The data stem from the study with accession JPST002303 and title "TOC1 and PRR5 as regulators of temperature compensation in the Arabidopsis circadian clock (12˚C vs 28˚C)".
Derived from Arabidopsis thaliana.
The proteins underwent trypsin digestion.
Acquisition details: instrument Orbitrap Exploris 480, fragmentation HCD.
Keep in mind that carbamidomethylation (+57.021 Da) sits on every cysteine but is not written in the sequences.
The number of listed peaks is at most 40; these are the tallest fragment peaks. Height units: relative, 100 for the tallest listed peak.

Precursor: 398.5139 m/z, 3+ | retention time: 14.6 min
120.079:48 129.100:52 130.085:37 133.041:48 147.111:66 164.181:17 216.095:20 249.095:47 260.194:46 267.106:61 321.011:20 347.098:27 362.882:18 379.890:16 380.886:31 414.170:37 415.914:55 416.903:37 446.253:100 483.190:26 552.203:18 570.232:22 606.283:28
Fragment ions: 120.079 imm(F) | 129.100 y1-H2O | 130.085 y1-NH3 | 133.041 imm(C(cam)) | 147.111 y1 | 249.095 b2-H2O | 260.194 y2 | 267.106 b2 | 347.098 int. CGE | 414.170 b3 | 446.253 y4 | 483.190 b4-H2O | 570.232 b5-H2O | 606.283 y5
What it could be:
1. EHFSSCGEIK - 0.99
Chemical formula: C50H76N14O18S | Calculated monoisotopic mass: 1192.5183 Da | Error: +1.3 ppm | Intensity explained: 74% | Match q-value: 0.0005 | Order taken from the database: E1-H2, G7-E8